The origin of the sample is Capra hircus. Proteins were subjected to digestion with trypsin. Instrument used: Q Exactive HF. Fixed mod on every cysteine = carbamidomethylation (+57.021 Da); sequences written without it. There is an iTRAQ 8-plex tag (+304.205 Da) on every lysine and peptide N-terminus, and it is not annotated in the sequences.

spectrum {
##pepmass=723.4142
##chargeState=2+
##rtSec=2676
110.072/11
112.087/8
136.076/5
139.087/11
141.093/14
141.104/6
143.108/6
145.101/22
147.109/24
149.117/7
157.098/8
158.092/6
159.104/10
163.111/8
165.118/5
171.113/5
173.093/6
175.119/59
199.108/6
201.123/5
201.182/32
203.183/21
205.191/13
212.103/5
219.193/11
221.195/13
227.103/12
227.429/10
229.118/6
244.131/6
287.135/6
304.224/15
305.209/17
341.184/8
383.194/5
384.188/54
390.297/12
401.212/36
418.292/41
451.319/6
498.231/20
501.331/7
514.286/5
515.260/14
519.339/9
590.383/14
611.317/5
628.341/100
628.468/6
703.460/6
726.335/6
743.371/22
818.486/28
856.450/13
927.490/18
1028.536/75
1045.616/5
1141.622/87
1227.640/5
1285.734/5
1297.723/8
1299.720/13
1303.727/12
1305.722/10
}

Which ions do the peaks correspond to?
175.119 = y1, 401.212 = y3, 515.260 = y4, 628.341 = y5, 743.371 = y6, 856.450 = y7, 927.490 = y8, 1028.536 = y9, 418.292 = b1, 519.339 = b2, 590.383 = b3, 703.460 = b4, 818.486 = b5, 1045.616 = b7, 158.092 = y1-NH3, 287.135 = y2-NH3, 384.188 = y3-NH3, 498.231 = y4-NH3, 611.317 = y5-NH3, 726.335 = y6-NH3, 501.331 = b2-H2O, 390.297 = a1, 173.093 = int TA, 199.108 = int PE-CO, 201.123 = int LD-CO, 212.103 = int NP, 227.103 = int PE, 229.118 = int LD, 112.087 = imm R-NH3, 305.209 = cleaved tag

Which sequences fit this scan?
{"ITALDLNPER": "99%"}